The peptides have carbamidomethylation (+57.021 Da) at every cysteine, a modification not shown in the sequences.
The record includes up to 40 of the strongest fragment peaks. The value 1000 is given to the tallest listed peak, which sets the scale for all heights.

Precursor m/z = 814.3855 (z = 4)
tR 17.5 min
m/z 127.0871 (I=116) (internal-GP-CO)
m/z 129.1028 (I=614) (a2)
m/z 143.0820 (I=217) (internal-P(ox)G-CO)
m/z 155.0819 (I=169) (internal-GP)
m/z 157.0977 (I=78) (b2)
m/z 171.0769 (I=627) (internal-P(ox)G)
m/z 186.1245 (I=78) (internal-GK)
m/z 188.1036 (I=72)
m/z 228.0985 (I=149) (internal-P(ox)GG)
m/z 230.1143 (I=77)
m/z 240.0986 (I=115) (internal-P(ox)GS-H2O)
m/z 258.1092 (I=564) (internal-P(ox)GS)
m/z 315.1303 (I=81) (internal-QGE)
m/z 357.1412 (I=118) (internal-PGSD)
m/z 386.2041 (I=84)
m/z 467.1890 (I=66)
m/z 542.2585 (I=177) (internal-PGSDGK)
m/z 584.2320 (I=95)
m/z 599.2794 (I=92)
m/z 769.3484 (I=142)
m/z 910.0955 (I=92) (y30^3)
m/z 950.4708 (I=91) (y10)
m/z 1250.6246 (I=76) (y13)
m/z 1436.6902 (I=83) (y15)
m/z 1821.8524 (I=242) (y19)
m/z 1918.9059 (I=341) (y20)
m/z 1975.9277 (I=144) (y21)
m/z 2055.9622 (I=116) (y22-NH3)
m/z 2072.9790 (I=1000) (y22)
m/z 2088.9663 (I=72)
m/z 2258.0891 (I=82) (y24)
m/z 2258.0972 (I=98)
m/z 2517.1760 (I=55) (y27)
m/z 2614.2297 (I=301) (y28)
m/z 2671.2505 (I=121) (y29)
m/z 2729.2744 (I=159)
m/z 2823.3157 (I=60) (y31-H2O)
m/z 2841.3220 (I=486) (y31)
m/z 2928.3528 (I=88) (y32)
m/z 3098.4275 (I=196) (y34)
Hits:
  GVP(ox)GSP(ox)GGPGSDGKPGPP(ox)GSQGESGRP(ox)GPP(ox)GPSGPR (0.30)

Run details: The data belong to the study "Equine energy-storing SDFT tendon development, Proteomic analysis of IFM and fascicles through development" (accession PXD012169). Origin (species): Equus caballus. The digesting enzyme was trypsin. Spectra were acquired on Q Exactive.